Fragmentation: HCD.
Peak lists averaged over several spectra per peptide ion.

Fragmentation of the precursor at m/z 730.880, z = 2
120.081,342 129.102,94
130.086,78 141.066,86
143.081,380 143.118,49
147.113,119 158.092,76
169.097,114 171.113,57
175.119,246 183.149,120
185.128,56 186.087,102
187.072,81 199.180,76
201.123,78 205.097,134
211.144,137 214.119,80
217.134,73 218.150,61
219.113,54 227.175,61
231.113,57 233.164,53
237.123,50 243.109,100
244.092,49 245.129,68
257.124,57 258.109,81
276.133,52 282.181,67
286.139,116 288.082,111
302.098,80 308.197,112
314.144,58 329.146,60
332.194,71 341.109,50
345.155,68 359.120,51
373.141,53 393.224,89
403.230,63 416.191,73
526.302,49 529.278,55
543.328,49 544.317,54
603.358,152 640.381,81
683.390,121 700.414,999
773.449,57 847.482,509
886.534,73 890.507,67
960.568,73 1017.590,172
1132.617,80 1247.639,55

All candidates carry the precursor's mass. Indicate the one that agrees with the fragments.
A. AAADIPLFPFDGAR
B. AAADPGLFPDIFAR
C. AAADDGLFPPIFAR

The peptide is AAADDGLFPPIFAR (C).

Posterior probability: 0.99
Annotation:
120.08,immonium F
143.08,b2
143.12,internal GL-CO
158.09,y1-NH3
171.11,internal GL
175.12,y1
183.15,internal PI-CO
187.07,internal AD
211.14,internal PI
214.12,b3
217.13,internal FP-CO
219.11,internal FA
245.13,internal FP
258.11,internal AAD
286.14,internal DGL
288.08,internal DDG
302.10,internal ADD
308.20,internal PPI
329.15,b4
332.19,internal IFA
359.12,internal ADDG
373.14,internal AADD
393.22,y3
526.30,internal PPIFA
603.36,y5
683.39,y6-NH3
700.41,y6
847.48,y7
960.57,y8
1017.59,y9
1132.62,y10
1247.64,y11